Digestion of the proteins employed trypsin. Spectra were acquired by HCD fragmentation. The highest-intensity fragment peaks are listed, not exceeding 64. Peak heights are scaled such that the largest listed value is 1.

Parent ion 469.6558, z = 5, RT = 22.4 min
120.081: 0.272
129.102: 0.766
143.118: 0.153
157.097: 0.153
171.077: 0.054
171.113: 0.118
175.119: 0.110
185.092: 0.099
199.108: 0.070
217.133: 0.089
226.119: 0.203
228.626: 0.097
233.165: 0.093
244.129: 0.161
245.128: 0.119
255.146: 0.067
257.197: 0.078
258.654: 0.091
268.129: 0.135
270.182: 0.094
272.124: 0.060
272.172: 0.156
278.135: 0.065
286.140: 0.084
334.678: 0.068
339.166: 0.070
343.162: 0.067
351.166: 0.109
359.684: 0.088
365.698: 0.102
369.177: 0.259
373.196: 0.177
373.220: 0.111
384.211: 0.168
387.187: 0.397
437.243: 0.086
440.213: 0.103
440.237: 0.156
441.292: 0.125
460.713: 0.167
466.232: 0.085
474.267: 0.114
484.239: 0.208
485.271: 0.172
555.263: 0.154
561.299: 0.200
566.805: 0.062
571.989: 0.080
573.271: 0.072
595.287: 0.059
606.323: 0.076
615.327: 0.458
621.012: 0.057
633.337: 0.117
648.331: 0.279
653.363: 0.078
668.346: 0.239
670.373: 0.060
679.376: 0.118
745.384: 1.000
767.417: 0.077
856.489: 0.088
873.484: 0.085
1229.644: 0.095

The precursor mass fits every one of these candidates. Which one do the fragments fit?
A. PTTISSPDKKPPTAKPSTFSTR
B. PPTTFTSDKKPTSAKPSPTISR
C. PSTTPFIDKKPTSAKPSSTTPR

The answer is C. b and y ions matched to peaks: 2 for A, 1 for B and 21 for C.

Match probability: 99%
Fragment annotation:
ion	m/z
Imm-F	120.081
a2	157.097
int TP-CO	171.113
y1	175.119
b2	185.092
int TP	199.108
int PF-CO	217.133
int DK	244.129
int PF	245.128
y2-NH3	255.146
int KK	257.197
b3-H2O	268.129
int PSS	272.124
y2	272.172
b3	286.140
b4-H2O	369.177
y7 2+	373.196
y3	373.220
b4	387.187
y8 2+	437.243
b5-H2O	466.232
y4	474.267
b5	484.239
int PTSAK	485.271
y5	561.299
y11 2+	566.805
y16 3+	571.989
y12-H2O 2+	606.323
y12 2+	615.327
y17 3+	621.012
y6	648.331
y18 3+	653.363
y13-H2O 2+	670.373
y13 2+	679.376
y7	745.384
y8	873.484
y12	1229.644